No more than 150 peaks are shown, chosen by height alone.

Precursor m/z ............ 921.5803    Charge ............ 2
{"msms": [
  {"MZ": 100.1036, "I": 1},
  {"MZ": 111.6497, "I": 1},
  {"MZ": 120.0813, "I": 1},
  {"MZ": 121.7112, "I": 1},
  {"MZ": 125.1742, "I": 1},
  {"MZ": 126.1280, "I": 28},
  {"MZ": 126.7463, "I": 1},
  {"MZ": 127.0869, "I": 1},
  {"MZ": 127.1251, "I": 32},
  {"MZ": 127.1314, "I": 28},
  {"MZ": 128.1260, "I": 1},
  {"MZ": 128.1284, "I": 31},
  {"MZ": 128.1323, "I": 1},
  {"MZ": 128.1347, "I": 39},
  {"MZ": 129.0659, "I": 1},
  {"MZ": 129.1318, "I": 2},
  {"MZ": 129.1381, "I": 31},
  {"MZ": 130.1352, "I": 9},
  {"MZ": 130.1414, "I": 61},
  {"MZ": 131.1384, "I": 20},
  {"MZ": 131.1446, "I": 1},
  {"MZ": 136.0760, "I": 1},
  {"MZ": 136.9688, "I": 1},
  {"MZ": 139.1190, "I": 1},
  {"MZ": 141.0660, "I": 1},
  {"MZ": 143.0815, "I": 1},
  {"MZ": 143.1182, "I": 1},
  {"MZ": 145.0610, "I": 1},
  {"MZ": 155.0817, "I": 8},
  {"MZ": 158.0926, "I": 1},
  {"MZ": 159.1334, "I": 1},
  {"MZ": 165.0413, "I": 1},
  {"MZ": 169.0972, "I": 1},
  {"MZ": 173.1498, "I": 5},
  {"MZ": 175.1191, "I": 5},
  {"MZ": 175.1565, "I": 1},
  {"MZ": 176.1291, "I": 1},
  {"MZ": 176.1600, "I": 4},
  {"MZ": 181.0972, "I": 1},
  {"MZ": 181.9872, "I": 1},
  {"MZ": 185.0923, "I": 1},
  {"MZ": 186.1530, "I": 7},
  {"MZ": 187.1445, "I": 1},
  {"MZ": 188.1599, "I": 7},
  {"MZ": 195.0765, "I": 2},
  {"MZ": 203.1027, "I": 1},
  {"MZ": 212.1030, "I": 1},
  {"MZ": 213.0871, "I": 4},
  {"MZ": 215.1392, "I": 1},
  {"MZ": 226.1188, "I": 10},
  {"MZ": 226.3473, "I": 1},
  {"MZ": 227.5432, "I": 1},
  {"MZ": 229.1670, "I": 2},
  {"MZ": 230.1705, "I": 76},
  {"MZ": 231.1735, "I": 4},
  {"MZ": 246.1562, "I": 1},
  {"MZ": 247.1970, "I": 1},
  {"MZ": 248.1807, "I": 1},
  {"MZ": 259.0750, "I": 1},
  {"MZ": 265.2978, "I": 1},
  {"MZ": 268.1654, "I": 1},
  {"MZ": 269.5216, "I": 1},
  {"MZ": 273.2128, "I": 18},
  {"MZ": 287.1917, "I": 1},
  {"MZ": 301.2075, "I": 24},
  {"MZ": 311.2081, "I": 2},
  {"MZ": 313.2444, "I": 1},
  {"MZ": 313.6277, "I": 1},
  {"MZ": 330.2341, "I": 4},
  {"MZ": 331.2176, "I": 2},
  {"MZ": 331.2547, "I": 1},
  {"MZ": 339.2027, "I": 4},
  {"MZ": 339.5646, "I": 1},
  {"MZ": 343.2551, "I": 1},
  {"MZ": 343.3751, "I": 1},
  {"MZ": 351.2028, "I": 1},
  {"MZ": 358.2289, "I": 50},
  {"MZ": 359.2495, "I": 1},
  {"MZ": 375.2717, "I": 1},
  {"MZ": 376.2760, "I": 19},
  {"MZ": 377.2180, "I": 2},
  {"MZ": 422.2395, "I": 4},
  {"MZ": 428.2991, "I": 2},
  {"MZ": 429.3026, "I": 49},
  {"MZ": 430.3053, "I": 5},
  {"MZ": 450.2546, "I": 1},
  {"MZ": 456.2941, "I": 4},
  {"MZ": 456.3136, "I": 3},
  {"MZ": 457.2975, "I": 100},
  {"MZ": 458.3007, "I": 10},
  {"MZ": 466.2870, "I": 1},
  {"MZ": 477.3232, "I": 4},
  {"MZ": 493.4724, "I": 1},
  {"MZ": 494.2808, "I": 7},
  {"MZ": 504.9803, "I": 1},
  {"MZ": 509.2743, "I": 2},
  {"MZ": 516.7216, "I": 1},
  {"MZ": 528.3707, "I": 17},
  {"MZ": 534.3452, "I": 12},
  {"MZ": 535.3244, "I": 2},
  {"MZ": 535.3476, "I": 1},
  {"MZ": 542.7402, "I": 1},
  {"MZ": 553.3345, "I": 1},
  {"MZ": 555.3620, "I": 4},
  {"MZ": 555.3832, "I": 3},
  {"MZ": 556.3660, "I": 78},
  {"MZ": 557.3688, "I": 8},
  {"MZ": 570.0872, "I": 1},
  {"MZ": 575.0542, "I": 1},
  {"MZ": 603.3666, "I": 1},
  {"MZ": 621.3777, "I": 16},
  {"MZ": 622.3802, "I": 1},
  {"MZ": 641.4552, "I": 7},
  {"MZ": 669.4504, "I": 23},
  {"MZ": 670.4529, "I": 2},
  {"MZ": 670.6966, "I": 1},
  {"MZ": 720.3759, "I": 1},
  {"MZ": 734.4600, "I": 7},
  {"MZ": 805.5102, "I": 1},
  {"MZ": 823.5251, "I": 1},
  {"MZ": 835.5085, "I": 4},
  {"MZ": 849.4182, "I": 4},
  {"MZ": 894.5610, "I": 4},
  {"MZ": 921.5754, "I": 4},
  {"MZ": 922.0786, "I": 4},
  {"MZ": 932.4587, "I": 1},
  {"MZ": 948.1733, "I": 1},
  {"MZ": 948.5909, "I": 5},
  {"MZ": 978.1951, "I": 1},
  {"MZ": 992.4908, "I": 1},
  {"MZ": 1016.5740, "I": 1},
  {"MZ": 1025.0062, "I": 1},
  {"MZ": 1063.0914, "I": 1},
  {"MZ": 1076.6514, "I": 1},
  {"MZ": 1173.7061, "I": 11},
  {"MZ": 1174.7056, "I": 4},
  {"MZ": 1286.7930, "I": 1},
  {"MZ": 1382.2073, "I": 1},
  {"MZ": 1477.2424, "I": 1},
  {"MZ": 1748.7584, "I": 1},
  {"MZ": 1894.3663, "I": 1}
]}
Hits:
* (tmt)-AGVVLPGALTLSGTK(tmt), 99%
Mods: a TMT 6/10/11-plex tag on the N-terminus and a TMT 6/10/11-plex tag on K15 | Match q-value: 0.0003
Assignments: 376.2760 y1, 477.3232 y2, 534.3452 y3, 621.3777 y4, 734.4600 y5, 835.5085 y6, 948.5909 y7, 1076.6514 y9, 1173.7061 y10, 1286.7930 y11, 301.2075 b1, 358.2289 b2, 457.2975 b3, 556.3660 b4, 669.4504 b5, 823.5251 b7, 894.5610 b8, 359.2495 y1-NH3, 603.3666 y4-H2O, 466.2870 y7-NH3(2+), 805.5102 b7-H2O, 273.2128 a1, 330.2341 a2, 429.3026 a3, 528.3707 a4, 641.4552 a5, 921.5754 parent(2+), 127.0869 int(PG-CO), 129.0659 int(GA), 145.0610 int(SG), 155.0817 int(PG), 187.1445 int(LT-CO), 215.1392 int(LT), 226.1188 int(PGA), 268.1654 int(LPG), 339.2027 int(LPGA), 553.3345 int(PGALTL), 230.1705 cleaved tag, 126.1280 tag reporter, 127.1251 tag reporter, 127.1314 tag reporter, 128.1260 tag reporter, 128.1284 tag reporter, 128.1323 tag reporter, 128.1347 tag reporter, 129.1318 tag reporter, 129.1381 tag reporter, 130.1352 tag reporter, 130.1414 tag reporter, 131.1384 tag reporter, 131.1446 tag reporter, 231.1735 cleaved tag+i, 430.3053 a3+i, 458.3007 b3+i, 535.3476 y3+i, 557.3688 b4+i, 622.3802 y4+i, 670.4529 b5+i, 922.0786 parent(2+)+i, 1174.7056 y10+i

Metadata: The sample under study is from Emiliania huxleyi. The peptides result from digestion with trypsin. Fragmentation by HCD; spectra measured on Q Exactive HF.